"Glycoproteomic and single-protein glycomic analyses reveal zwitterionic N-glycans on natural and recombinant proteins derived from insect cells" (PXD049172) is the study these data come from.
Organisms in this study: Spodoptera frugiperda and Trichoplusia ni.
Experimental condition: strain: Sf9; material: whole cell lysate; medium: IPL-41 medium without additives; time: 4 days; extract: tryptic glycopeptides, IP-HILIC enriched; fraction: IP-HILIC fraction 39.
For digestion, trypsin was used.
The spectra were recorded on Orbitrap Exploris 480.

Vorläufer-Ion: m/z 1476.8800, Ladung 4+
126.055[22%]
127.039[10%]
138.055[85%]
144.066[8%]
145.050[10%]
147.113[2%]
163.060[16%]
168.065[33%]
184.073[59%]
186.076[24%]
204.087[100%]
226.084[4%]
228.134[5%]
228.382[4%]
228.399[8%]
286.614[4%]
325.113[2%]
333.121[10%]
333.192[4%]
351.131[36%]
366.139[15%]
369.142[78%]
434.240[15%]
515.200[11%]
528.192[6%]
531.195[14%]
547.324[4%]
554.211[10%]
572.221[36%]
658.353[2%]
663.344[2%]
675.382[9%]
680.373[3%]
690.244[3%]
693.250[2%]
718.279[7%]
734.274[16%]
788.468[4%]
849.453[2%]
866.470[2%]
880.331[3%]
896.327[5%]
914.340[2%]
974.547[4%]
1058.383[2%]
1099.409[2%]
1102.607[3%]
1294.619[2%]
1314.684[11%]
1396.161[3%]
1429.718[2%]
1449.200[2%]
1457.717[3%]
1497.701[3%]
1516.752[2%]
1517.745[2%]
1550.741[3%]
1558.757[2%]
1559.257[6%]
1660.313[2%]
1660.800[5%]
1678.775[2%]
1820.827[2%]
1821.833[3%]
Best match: unknown
Observed mass: 5903.491 Da